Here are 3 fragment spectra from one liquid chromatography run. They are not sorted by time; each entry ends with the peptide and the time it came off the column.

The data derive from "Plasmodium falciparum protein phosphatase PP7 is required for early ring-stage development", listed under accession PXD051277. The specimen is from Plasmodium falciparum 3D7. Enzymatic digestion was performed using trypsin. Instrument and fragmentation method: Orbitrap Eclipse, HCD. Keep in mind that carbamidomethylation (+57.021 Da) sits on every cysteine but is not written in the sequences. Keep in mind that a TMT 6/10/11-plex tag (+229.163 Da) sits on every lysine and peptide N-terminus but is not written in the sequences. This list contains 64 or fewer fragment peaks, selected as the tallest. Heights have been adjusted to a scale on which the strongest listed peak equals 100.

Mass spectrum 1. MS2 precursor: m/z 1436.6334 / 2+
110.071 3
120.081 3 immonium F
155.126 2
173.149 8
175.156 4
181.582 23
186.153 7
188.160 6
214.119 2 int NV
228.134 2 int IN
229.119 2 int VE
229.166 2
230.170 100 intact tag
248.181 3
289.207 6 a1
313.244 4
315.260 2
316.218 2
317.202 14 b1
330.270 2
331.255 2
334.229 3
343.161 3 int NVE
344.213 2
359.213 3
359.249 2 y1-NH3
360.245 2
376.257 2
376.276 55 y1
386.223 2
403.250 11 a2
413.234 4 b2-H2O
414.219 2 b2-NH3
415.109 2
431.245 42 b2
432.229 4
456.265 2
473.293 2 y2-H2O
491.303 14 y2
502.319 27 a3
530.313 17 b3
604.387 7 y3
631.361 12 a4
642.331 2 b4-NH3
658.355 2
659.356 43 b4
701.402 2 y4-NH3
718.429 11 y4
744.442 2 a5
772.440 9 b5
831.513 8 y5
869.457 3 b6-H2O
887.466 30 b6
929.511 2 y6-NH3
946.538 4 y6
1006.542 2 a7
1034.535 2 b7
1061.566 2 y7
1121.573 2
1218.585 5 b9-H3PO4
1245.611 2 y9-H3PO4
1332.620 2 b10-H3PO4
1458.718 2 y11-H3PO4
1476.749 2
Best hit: SNVELDFS[+79.9663]DNVS[+79.9663]DDDINIDK (prob. 0.99)
tR = 137.2 min

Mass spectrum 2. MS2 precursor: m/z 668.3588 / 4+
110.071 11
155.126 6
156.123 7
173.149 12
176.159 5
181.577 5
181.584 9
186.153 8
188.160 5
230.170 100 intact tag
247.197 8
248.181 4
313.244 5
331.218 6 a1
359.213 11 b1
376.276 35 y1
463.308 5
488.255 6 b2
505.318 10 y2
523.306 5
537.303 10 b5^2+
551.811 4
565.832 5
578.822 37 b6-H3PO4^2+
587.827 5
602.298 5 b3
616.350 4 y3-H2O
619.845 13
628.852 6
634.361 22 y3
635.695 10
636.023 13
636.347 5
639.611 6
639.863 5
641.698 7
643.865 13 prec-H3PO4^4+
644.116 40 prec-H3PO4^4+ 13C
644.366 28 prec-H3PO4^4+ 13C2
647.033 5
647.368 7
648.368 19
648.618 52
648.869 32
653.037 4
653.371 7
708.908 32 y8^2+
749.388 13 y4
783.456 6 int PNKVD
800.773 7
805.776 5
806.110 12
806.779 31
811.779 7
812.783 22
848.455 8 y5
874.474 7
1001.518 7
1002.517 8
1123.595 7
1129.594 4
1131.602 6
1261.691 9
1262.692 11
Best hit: EENKNT[+79.9663]PNKVDEEK (prob. 0.99)
tR = 50.4 min

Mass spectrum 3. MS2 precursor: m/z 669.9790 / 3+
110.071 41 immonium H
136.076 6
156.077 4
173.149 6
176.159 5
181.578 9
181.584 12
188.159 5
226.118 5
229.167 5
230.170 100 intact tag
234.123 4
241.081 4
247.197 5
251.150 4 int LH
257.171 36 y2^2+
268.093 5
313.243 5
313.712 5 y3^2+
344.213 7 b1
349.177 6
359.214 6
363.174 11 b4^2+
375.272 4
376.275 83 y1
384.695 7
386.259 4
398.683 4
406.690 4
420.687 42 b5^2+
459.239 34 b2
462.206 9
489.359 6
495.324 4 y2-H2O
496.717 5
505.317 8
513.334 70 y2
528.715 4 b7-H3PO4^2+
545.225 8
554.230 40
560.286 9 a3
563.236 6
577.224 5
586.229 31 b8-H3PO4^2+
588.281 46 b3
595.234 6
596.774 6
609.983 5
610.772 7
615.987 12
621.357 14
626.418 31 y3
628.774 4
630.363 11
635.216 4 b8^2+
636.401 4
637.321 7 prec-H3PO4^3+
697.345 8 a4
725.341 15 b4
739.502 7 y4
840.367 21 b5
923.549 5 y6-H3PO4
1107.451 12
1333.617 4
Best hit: NDEHDM[+15.9949]S[+79.9663]DILHK (prob. 0.99)
tR = 70.8 min